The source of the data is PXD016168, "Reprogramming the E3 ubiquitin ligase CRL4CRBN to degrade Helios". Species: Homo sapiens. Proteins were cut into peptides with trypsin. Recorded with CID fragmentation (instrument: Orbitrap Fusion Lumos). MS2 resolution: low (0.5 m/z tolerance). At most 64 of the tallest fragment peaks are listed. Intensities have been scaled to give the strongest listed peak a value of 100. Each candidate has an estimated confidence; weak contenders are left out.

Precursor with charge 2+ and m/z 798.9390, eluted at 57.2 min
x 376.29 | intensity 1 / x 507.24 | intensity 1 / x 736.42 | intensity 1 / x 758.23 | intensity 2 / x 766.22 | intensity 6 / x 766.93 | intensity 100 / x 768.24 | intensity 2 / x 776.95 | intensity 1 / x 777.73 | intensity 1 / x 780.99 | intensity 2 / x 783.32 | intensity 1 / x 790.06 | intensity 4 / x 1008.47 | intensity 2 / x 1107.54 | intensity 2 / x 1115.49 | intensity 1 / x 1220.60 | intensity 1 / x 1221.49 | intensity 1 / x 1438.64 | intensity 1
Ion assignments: [(376.29, "y1 +K[+229.1629]"), (507.24, "y2 +M"), (1008.47, "y6"), (1221.49, "b8"), (790.06, "p-H2O++")]
Best hit: [+229.1629]-M[+15.9949]IVC[+57.0215]NQVMK[+229.1629]
Probability: 90%
Mass error: +2.0 ppm
Bonds covered: 3 of 8
Protein's organism: Homo sapiens